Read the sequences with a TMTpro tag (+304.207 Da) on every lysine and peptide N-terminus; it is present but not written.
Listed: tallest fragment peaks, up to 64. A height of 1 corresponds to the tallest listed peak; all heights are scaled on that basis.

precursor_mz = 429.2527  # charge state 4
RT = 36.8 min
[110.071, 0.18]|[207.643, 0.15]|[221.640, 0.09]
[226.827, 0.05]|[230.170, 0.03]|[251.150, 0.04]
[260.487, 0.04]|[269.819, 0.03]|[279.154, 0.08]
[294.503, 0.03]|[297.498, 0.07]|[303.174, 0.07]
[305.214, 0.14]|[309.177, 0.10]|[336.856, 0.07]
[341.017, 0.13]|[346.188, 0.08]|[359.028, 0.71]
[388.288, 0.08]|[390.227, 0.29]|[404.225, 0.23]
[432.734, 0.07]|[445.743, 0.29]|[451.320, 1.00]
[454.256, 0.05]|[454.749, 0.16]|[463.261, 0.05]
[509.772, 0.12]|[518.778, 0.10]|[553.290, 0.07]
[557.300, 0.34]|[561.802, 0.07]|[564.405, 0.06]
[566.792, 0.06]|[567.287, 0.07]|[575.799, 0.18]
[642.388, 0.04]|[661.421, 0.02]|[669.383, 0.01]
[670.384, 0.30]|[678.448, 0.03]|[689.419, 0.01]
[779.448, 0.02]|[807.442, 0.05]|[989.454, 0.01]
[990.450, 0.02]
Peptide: HDLHTQNIK
Confidence in the match: confident
Formula: C63[13C]14H126N18[15N]4O21 | Calculated mass: 1712.9819 Da | Bond coverage: 8 of 8 | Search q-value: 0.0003 | From protein: Signal transduction protein (Bd1971, Q6MLN6) | Location: 267-275 | Species: Bdellovibrio bacteriovorus | Measured neutral mass: 1712.982 Da | Order taken from the database: none
Fragment assignments:
mz,ion
110.071,imm H
221.640,b1++
251.150,internal-LH
269.819,b4+++
279.154,b2++
305.214,tag ion
346.188,b6+++
404.225,b4++
445.743,b5-H2O++
451.320,y1+
454.749,b5++
509.772,b6-H2O++
518.778,b6++
557.300,b2+
564.405,y2+
566.792,b7-H2O++
567.287,b7-NH3++
575.799,b7++
642.388,a3+
661.421,y3-NH3+
670.384,b3+
678.448,y3+
779.448,a4+
807.442,b4+

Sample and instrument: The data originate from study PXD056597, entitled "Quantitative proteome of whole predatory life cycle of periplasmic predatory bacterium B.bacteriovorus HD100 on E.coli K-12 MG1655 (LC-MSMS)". Sampled organism(s): Bdellovibrio bacteriovorus HD100. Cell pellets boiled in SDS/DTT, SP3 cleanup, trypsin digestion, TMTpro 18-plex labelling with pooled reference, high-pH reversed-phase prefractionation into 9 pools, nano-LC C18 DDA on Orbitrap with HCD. Experimental condition: strain: HD100 and K-12 MG1655; material: cell pellet; genotype: wild type; medium: Ca/HEPES buffer. Enzyme used for proteolysis: trypsin. Spectra from Orbitrap Fusion Lumos.